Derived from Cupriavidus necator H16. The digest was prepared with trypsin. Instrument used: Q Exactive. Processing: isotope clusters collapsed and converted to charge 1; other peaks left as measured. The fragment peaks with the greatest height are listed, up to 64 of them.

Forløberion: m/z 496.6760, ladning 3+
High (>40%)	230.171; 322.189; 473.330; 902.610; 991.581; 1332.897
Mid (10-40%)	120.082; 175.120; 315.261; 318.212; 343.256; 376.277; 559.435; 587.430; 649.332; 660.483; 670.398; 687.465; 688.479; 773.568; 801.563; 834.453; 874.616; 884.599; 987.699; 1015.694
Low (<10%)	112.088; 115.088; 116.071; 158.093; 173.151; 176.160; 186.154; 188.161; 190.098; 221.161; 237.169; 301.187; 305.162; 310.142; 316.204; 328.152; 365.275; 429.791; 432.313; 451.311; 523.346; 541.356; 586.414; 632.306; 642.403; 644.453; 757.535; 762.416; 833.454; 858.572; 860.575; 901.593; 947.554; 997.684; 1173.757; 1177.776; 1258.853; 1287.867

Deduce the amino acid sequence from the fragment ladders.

The precursor ion (m/z 496.6760, charge 3+) has a neutral mass of 1487.006 Da.

Reading the y ions from the C-terminus, with water plus a proton (19.018) as the start:
y1 376.277: +357.259 = K(+229.16)
y2 473.330: +97.053 = P
y3 586.414: +113.084 = L/I
y4 687.465: +101.051 = T
y6 901.593: +214.128 = possibly L/I + T
What is left from the last y ion to MH+: 586.42 = K(+229.16) with the terminal +229.16

b series from the N-terminal end, starting value H+ (1.007):
b1 587.430: +586.423 = K(+229.16) with the terminal +229.16
b2 688.479: +101.049 = T
b3 801.563: +113.084 = L/I
b4 902.610: +101.047 = T
b5 1015.694: +113.084 = L/I
Gap from the last b ion to MH+ - H2O: 454.31 = possibly K(+229.16) + P

The matching sequence is [TMT6plex]-K[TMT6plex]TITIPK[TMT6plex], which has a calculated mass of 1487.006 Da. The ladders do not distinguish L from I.

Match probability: 99%
Assigned peaks:
376.277	y1
473.330	y2
237.169	y2++
586.414	y3
687.465	y4
901.593	y6
587.430	b1
688.479	b2
801.563	b3
902.610	b4
1015.694	b5
884.599	b4-H2O
997.684	b5-H2O
559.435	a1
660.483	a2
773.568	a3
874.616	a4
987.699	a5
230.171	whole tag